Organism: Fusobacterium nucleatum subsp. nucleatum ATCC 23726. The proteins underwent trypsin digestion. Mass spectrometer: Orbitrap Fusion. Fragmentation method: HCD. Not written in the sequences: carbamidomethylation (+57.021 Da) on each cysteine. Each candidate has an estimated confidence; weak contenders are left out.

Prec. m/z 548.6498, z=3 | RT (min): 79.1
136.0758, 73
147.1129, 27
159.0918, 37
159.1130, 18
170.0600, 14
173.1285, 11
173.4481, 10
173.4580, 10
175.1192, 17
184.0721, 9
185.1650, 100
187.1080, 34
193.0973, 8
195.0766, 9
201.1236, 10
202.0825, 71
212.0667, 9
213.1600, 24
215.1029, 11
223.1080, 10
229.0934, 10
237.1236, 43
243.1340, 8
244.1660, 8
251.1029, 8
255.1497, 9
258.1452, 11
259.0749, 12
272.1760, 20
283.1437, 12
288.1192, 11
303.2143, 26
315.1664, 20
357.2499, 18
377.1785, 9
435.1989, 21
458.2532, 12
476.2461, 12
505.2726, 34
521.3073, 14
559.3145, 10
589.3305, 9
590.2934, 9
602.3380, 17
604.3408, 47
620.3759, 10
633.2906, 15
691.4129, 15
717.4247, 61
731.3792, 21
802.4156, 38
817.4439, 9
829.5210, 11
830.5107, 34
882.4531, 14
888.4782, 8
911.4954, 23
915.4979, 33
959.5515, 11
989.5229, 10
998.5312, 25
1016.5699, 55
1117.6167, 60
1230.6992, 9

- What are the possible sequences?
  {"LVSNLTGEILVSDRK": "near certain, 99%"}

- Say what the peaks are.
  185.17 [a_2]; 717.42 [y_6]; 1117.62 [y_10]; 1016.57 [y_9]; 604.34 [y_5]; 830.51 [y_7]; 505.27 [y_4]; 147.11 [y_1]; 303.21 [y_2]; 213.16 [b_2]; 315.17 [internal SNL]; 959.55 [y_8]; 288.12 [internal TGE]; 559.31 [y_10(2+)]; 1230.70 [y_11]